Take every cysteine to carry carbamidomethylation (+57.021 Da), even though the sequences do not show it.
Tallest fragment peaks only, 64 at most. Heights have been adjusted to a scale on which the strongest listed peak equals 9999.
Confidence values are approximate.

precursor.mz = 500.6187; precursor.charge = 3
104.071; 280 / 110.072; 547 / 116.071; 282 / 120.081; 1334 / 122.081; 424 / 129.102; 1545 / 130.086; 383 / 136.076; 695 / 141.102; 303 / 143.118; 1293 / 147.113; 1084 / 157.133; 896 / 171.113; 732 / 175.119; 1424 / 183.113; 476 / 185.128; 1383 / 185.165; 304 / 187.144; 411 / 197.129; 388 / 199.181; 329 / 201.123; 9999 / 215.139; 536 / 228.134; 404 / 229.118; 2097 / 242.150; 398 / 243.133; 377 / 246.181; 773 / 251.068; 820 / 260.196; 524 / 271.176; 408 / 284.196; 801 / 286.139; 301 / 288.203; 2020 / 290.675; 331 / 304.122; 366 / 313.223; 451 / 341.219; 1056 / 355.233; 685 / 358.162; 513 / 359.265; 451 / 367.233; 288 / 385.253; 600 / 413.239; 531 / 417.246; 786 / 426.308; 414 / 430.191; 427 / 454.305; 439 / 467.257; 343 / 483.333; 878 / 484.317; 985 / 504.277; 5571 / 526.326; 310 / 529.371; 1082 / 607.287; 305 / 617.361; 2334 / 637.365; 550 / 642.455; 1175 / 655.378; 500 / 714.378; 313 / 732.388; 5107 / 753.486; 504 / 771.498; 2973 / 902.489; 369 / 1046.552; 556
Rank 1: IAVGIGSGIDISELR
Certainty: near certain
Modifications: none; Elemental formula: C65H114N18O22; Calculated monoisotopic mass: 1498.8355 Da; Explained intensity: 40%; Bonds covered: 12 of 14; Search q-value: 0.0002; Protein match: VWFA domain-containing protein (PMEA_00009234, A0AAU9WQ06); Position in protein: 764-778; Precursor neutral mass: 1498.834 Da; Order not fixed by the main ion series: I1-A2, G6-S7
Peaks accounted for:
y1 175.12
y2 288.20
y3 417.25
y4 504.28
y5 617.36
y6 732.39
y8 902.49
y10 1046.55
b2 185.13
b3 284.20
b4 341.22
b5 454.31
b8 655.38
y2-NH3 271.18
y6-H2O 714.38
b8-H2O 637.37
a2 157.13
a4 313.22
a5 426.31
int(AVG) 228.13
int(GID) 286.14

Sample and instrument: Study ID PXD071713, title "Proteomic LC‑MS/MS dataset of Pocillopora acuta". The biological source of the sample is Pocillopora acuta. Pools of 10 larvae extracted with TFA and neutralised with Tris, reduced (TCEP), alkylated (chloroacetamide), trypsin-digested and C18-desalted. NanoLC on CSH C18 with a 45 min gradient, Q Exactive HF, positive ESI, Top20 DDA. Sample details: material: whole larvae (pool of 10); time: planula larva. Cleavage enzyme: trypsin. Instrument and fragmentation method: Q Exactive HF, HCD.